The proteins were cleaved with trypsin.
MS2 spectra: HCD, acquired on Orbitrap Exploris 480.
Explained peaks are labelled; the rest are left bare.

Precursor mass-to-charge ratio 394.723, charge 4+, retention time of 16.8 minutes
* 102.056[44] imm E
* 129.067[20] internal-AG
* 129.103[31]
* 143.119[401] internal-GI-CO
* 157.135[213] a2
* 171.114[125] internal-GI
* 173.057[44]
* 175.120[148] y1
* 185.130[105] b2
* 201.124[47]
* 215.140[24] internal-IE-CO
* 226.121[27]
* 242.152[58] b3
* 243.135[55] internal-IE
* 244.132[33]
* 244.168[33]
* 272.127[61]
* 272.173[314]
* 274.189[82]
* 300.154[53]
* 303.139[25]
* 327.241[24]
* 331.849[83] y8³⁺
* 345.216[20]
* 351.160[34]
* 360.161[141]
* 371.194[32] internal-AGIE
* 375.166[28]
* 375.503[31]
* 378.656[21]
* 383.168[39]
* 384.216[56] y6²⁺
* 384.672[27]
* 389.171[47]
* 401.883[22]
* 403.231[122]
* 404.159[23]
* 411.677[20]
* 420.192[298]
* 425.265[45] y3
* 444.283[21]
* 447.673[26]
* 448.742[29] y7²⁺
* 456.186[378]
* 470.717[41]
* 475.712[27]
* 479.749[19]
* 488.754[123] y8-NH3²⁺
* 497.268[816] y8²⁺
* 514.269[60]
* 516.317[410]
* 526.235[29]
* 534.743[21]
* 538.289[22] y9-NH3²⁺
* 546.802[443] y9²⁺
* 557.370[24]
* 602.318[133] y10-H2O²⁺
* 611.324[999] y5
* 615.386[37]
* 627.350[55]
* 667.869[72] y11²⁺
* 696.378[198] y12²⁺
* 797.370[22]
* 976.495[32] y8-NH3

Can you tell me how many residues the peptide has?
The peptide is 14 residues long.

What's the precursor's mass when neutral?
From (m/z − 1.00728) × 4 we get 1574.863 Da.

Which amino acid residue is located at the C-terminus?
Arginine (R)

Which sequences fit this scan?
LAGIEVPERGEHIR - firm, 99%
Apparently also in the isolation window: DGVLEVR [z=2] - 173.057 b2, 272.127 b3, 274.189 y2, 403.231 y3, 516.317 y4, 615.386 y5